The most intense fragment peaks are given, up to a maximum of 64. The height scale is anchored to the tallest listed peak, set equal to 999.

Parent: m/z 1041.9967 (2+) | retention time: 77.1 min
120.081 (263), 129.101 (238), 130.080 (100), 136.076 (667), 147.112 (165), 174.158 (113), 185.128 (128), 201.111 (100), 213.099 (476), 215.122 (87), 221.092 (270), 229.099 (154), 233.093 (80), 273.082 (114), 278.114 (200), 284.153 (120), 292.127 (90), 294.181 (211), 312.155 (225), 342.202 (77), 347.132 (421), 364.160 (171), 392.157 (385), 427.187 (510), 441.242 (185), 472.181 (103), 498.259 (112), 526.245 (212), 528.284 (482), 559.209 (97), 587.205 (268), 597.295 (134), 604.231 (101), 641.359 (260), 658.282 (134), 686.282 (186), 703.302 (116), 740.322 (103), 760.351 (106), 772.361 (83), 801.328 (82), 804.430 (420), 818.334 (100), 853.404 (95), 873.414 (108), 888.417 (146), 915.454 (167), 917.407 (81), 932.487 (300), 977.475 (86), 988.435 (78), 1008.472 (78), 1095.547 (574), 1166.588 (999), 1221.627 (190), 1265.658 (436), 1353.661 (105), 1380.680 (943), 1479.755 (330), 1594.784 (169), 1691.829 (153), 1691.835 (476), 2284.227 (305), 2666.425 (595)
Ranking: {"YGGNPDVDVAYQYLSFFK": "99%"}
Theoretical neutral mass: 2081.9735 Da
Cleavages seen: 16 of 17
Observed mass: 2081.979 Da
What each peak is: immonium F = 120.081; y1-18 = 129.101; immonium Y = 136.076; y1 = 147.112; b2 = 221.092; b3 = 278.114; internal-YQ = 292.127; y2 = 294.181; internal-PDV = 312.155; a4 = 364.160; b4 = 392.157; y3 = 441.242; b5-17 = 472.181; y4 = 528.284; b6-17 = 587.205; b6 = 604.231; y5 = 641.359; b7-17 = 686.282; b7 = 703.302; y6 = 804.430; b8 = 818.334; y7-17 = 915.454; b9 = 917.407; y7 = 932.487; b10 = 988.435; y8 = 1095.547; y9 = 1166.588; y10 = 1265.658; y11 = 1380.680; y12 = 1479.755; y13 = 1594.784; y14 = 1691.829

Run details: The digestion used trypsin.